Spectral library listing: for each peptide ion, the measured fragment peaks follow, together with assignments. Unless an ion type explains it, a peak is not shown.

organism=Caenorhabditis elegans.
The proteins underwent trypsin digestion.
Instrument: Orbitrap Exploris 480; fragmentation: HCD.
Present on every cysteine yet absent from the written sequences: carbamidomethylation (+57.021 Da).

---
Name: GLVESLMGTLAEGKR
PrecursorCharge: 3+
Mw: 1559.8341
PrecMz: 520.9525
mz: [143.117,171.112,173.128,175.118,201.123,229.118,270.181,416.239,481.752,538.300,560.311,581.813,637.321,646.331,673.397,695.863,774.443,831.467,962.494,1162.624]
int: [100,35,10,19,31,28,11,21,32,12,27,28,10,17,12,18,19,68,42,12]
label: ["a_2","b_2","int(SL-CO)","y_1","int(SL)","int(VE)","b_3","y_8(2+)","y_9(2+)","y_10(2+)","y_5","y_11(2+)","y_12-H2O(2+)","y_12(2+)","y_6","y_13(2+)","y_7","y_8","y_9","y_11"]
Match confidence: high, 99%

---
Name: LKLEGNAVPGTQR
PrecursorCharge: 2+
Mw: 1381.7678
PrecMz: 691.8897
mz: [175.118,242.186,355.268,558.296,635.347,657.364,728.404,825.484,842.447,899.457,1028.506,1141.580]
int: [13,30,23,100,26,21,18,18,12,47,50,60]
label: ["y_1","b_2","b_3","y_5","y_12(2+)","y_6","y_7","b_8","y_8","y_9","y_10","y_11"]
Match confidence: high, 99%

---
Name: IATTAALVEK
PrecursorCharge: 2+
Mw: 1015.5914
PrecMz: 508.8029
mz: [129.102,130.085,147.112,157.133,185.127,258.145,276.156,443.253,488.308,559.341,630.386,731.434,832.473,885.489,903.508]
int: [82,14,40,100,88,15,21,33,14,29,35,38,94,17,53]
label: ["y_1-H2O","y_1-NH3","y_1","a_2","b_2","y_2-H2O","y_2","y_9-H2O(2+)","y_4","y_5","y_6","y_7","y_8","y_9-H2O","y_9"]
Match confidence: high, 99%

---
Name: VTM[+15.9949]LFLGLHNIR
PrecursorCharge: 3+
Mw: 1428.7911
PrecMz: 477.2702
mz: [120.080,173.128,201.123,411.751,485.282,539.303,541.824,709.408,822.486,969.565]
int: [100,3,3,2,2,2,2,5,3,2]
label: ["immonium F","a_2","b_2","y_7(2+)","y_8(2+)","y_4","y_9(2+)","y_6","y_7","y_8"]
Match confidence: high, 99%

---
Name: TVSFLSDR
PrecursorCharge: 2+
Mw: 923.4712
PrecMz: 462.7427
mz: [120.080,173.127,175.118,187.106,201.122,207.112,235.107,270.143,288.153,348.188,360.149,377.176,453.735,473.234,490.260,637.327,706.346,724.358,823.426]
int: [10,100,14,3,23,5,4,2,3,1,2,7,2,2,14,10,2,95,2]
label: ["immonium F","a_2","y_1","int(VS)","b_2","int(SF-CO)","int(SF)","b_3-H2O","b_3","int(SFL)","y_3-NH3","y_3","precursor-H2O(2+)","y_4-NH3","y_4","y_5","y_6-H2O","y_6","y_7"]
Match confidence: high, 99%

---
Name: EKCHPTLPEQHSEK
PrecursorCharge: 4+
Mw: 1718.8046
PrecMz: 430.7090
mz: [129.102,130.086,147.112,171.112,181.096,199.107,227.102,269.114,355.161,363.185,368.162,389.198,424.704,425.202,426.203,426.452,427.702,482.233,484.246,500.244,537.219,854.387]
int: [100,34,47,27,34,33,22,33,19,37,33,79,24,32,98,75,91,23,19,30,50,56]
label: ["y_1-H2O","y_1-NH3","y_1","int(PT-CO)","int(PT-H2O)","int(PT)","int(PE)","b_4-H2O(2+)","int(PEQ)","y_3","b_6-H2O(2+)","y_10(3+)","b_7-H2O(2+)","b_7-NH3(2+)","precursor-H2O(4+)","precursor-NH3(4+)","y_7(2+)","b_8(2+)","y_8(2+)","y_4","b_4-H2O","y_7"]
Match confidence: high, 99%